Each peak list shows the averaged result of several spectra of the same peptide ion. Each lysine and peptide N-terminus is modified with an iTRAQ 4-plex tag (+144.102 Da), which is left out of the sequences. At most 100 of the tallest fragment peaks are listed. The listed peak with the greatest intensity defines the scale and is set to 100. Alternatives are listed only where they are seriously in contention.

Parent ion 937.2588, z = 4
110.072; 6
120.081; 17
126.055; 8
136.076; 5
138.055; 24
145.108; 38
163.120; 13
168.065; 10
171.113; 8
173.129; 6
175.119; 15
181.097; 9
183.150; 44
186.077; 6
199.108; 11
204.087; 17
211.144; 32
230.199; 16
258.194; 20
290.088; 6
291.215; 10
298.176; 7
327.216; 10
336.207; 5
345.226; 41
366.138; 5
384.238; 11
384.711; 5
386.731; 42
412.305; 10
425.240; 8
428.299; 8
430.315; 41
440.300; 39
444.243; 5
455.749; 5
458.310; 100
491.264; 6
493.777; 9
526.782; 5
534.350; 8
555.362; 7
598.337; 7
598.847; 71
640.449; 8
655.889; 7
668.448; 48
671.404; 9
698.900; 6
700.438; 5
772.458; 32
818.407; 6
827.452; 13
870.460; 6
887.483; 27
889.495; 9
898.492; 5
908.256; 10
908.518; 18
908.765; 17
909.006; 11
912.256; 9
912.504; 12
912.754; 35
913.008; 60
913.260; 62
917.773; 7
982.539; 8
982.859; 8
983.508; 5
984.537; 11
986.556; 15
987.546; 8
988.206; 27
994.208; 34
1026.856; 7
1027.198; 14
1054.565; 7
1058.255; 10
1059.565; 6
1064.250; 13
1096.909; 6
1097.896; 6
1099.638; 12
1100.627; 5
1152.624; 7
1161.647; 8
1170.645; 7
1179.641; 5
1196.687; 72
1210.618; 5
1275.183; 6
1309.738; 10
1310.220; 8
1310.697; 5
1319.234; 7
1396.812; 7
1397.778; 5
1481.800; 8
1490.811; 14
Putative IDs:
#1 ISLPLPTFSS(+79.97)LNLRETNLESLPLVDTHSKR	outside chance
#2 ISLPLPTFS(+79.97)SLNLRETNLESLPLVDTHSKR	outside chance
#3 ISLPLPT(+79.97)FSSLNLRETNLESLPLVDTHSKR	outside chance
#4 ISLPLPTFSSLNLRET(+79.97)NLESLPLVDTHSKR	outside chance
The fragments leave the site open.
Protein: Vimentin (Vim, P20152)
Protein positions: 411-440
Explained peaks (top candidate):
* 458.310 = b3
* 1196.687 = y9
* 598.847 = y9 2+
* 913.260 = p-H3PO4 4+ 2nd isotope
* 913.008 = p-H3PO4 4+ isotope
* 668.448 = b5
* 183.150 = internal-LP-CO
* 386.731 = y5 2+
* 345.226 = b2
* 430.315 = a3
* 440.300 = b3-H2O
* 145.108 = tag ion
* 912.754 = p-H3PO4 4+
* 211.144 = internal-LP
* 772.458 = y5
* 887.483 = y6
* 258.194 = b1
* 120.081 = immonium F
* 230.199 = a1
* 986.556 = y7
* 175.119 = y1
* 1490.811 = y25-H3PO4 2+
* 1027.198 = y25 3+ isotope
* 1099.638 = y8
* 199.108 = internal-PT
* 384.238 = internal-NLR
* 327.216 = b2-H2O
* 671.404 = y4
* 493.777 = y7 2+
* 181.097 = internal-PT-H2O
* 987.546 = y7 isotope
* 171.113 = internal-PT-CO
* 534.350 = y3
* 640.449 = a5
* 425.240 = internal-PLVD
* 1396.812 = y11
* 598.337 = internal-THSK
* 1054.565 = b17 2+
* 1026.856 = y25 3+
* 298.176 = internal-SLP
* 555.362 = b4
* 870.460 = y6-NH3
* 110.072 = immonium H
* 1096.909 = y27 3+
* 698.900 = y11 2+
* 983.508 = y16-NH3 2+
* 336.207 = y4 2+
* 1210.618 = b20-NH3 2+
* 444.243 = y6 2+
* 1100.627 = y8 isotope

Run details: organism=Mus musculus. Fragment ions were generated by HCD.